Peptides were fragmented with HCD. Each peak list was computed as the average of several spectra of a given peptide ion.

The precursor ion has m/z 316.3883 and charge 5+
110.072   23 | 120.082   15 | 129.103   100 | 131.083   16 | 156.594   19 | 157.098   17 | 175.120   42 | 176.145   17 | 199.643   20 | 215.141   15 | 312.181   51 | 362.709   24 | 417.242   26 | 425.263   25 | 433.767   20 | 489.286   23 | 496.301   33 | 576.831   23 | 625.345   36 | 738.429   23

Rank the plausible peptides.
IKSPSAQKLEALHR [firm, 99%]

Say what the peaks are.
imm H 110.072; y2^2 156.594; y1 175.120; y2 312.181; y11^3 417.242; y3 425.263; y7^2 433.767; y8-NH3^2 489.286; y4 496.301; y10^2 576.831; y5 625.345; y6 738.429

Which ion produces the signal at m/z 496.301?
Assignment for m/z 496.301: y4, i.e. the last 4 residues (ALHR), charge 1+.

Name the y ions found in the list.
y1, y2, y3, y4, y5, y6, y7, y10 and y11.